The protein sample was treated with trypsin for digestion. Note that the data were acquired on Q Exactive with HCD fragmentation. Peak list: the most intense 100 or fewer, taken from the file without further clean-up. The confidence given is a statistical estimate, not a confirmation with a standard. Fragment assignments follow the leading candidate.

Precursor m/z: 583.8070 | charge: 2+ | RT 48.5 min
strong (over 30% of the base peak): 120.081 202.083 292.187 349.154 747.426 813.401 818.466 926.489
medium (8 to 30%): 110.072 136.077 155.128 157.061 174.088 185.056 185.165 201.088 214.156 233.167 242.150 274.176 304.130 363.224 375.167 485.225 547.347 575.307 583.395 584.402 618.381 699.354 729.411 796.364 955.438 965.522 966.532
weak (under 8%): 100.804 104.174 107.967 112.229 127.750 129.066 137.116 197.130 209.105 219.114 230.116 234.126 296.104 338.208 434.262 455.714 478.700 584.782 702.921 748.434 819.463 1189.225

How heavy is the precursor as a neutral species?
1165.599 Da = 2 × (m/z − 1.00728).

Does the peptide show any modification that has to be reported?
Yes. What should be reported: a heavy SILAC label on K11.

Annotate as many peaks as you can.
202.083: b2; 818.466: y8; 747.426: y7; 120.081: immonium F; 292.187: y2; 349.154: b3; 618.381: y6; 110.072: immonium H; 729.411: y7-H2O; 547.347: y5; 274.176: y5++; 363.224: y3; 174.088: a2; 155.128: y1; 185.056: b2-NH3; 201.088: int(AE); 819.463: y8 isotope; 137.116: y1-H2O; 748.434: y7 isotope; 434.262: y4; 219.114: int(FA); 209.105: int(AH)

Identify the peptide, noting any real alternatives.
SNFAEALAAHK[+8.0142]
Estimated confidence: 0.99
Alternatives: none

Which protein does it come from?
Protein disulfide-isomerase (P4HB, P07237), residues 32 to 42.

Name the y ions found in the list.
y1, y2, y3, y4, y5, y6, y7 and y8.